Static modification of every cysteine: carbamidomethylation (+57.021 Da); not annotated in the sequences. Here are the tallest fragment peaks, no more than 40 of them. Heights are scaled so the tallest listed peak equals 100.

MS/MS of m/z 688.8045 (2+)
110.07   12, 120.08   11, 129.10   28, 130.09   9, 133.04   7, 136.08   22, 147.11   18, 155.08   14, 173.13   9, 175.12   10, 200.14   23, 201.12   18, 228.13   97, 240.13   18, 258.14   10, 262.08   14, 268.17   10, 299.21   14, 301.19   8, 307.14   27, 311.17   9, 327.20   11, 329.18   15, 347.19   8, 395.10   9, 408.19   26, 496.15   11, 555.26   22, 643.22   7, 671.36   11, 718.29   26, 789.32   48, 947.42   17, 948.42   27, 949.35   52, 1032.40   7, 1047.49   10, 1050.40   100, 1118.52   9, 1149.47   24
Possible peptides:
1) GGIVTCAM(diox)FTCK [0.90]
Modifications: dioxidation on M8; Calculated monoisotopic mass: 1375.5934 Da; Error: +0.7 ppm; Backbone bonds with an ion: 9 of 11; Measured neutral mass: 1375.594 Da
Peak labels: 120.08 = immonium F, 129.10 = y1-H2O+, 130.09 = y1-NH3+, 133.04 = immonium C(cam), 147.11 = y1+, 173.13 = internal VT-CO, 200.14 = a3+, 201.12 = internal VT, 228.13 = b3+, 262.08 = internal TC, 299.21 = a4+, 307.14 = y2+, 327.20 = b4+, 395.10 = internal CAM(diox), 408.19 = y3+, 496.15 = internal TCAM(diox), 555.26 = y4+, 718.29 = y5+, 789.32 = y6+, 949.35 = y7+, 1032.40 = y8-H2O+, 1050.40 = y8+, 1149.47 = y9+

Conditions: Species in the dataset: Aedes aegypti and Dengue virus. The peptides come from proteins digested with trypsin.